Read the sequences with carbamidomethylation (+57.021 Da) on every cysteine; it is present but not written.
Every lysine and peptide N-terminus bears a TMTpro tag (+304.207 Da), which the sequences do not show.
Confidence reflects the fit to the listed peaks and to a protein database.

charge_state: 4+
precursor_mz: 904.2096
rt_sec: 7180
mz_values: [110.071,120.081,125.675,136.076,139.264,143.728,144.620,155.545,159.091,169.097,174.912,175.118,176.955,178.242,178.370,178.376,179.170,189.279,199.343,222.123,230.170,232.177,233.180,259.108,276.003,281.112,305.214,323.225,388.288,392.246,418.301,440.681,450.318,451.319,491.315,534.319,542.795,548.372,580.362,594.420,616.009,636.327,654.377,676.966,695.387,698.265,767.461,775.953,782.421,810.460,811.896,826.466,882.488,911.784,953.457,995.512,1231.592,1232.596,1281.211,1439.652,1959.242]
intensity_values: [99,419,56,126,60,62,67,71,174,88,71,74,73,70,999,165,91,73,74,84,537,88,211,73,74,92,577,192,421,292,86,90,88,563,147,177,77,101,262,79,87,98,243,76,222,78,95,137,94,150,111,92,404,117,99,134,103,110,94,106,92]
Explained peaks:
136.076,immonium Y
159.091,immonium W
305.214,tag ion
392.246,b(1)
451.319,y(1)
491.315,b(2)
580.362,y(2)
654.377,b(3)
695.387,y(3)
767.461,b(4)
882.488,b(5)
911.784,b(18)^3
995.512,y(5)
1439.652,y(9)-H2O
Ranked matches:
* SVYIDARDEELEKDTMDNWDEK (90%)
Modifications: only the fixed ones | Elemental formula: C138[13C]21H248N32[15N]6O54S | Precursor error: +0.5 ppm | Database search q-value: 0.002 | Protein: Zinc finger CCCH domain-containing protein 15 (Zc3h15, Q3TIV5) | Measured neutral mass: 3612.809 Da

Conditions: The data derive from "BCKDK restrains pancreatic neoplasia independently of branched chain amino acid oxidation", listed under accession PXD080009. The analysed material came from Mus musculus. Recorded for this sample: material: pancreas tissue; extract: phosphopeptide enrichment (Fe-NTA). The protease here was trypsin. Acquired on Orbitrap Fusion Lumos with HCD.